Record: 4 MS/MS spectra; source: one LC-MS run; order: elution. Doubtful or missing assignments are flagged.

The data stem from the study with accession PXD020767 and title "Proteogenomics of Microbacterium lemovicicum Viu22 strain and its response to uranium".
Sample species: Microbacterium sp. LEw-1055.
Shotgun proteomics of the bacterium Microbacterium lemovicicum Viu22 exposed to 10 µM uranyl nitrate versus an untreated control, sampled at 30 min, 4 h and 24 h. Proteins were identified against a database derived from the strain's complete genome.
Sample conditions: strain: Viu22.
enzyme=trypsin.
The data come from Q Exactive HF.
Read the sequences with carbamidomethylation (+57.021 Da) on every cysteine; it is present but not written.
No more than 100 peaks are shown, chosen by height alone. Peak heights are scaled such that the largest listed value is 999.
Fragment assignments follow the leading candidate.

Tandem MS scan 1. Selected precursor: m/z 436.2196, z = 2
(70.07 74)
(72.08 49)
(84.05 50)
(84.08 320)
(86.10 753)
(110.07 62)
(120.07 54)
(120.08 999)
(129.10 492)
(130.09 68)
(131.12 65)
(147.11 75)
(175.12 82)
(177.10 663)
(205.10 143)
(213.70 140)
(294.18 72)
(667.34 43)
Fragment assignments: 147.11 y1 | 294.18 y2 | 667.34 y7 | 205.10 b2 | 129.10 y1-H2O | 130.09 y1-NH3 | 177.10 a2 | 84.08 K-NH3 immonium | 120.08 F immonium
Top hit: GFGAGSTFK
Confidence in the match: highly likely
Chemical formula: C40H58N10O12; Mass error: +1.2 ppm; Matched intensity: 68%

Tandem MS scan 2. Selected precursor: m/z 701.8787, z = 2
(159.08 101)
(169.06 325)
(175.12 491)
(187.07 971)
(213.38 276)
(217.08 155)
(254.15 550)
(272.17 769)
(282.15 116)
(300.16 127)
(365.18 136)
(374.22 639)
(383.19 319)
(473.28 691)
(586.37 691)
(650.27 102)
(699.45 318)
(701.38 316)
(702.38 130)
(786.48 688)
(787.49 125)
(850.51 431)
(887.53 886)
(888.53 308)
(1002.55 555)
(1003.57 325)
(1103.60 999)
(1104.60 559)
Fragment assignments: 175.12 y1 | 374.22 y3 | 473.28 y4 | 586.37 y5 | 699.45 y6 | 786.48 y7 | 887.53 y8 | 1002.55 y9 | 1103.60 y10 | 187.07 b2 | 300.16 b3 | 169.06 b2-H2O | 282.15 b3-H2O | 383.19 b4-H2O | 159.08 a2 | 217.08 int TD | 787.49 y7 13C | 888.53 y8 13C | 1104.60 y10 13C
Top hit: EGITDTSLIVAQR
Confidence in the match: almost certain
Chemical formula: C59H103N17O22; Mass error: -2.5 ppm; Matched intensity: 75%

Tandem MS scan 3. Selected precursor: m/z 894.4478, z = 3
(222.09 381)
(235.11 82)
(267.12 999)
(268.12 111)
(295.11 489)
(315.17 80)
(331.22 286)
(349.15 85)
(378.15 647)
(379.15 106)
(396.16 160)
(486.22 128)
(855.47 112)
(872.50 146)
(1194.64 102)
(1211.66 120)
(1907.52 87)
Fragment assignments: 331.22 y2 | 872.50 y7 | 1211.66 y10 | 295.11 b2 | 396.16 b3 | 855.47 y7-NH3 | 1194.64 y10-NH3 | 378.15 b3-H2O | 267.12 a2 | 235.11 int AY | 315.17 int TVN | 349.15 int NAY | 486.22 int PSATE | 268.12 a2 13C | 379.15 b3-H2O 13C
Top hit: MYTVNAYAAPSATEPLEPTTIERR
Confidence in the match: about even

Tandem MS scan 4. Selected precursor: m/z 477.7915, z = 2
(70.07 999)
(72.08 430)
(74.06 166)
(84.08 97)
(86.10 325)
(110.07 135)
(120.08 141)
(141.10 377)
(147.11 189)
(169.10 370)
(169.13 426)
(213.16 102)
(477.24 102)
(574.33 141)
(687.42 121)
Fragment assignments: 147.11 y1 | 574.33 y5 | 687.42 y6 | 169.10 b2 | 141.10 a2 | 213.16 int VL | 70.07 P immonium | 72.08 V immonium | 84.08 K-NH3 immonium | 86.10 L/I immonium
Top hit: APVLGWALK
Confidence in the match: almost certain
Chemical formula: C47H75N11O10; Mass error: -1.5 ppm; Matched intensity: 76%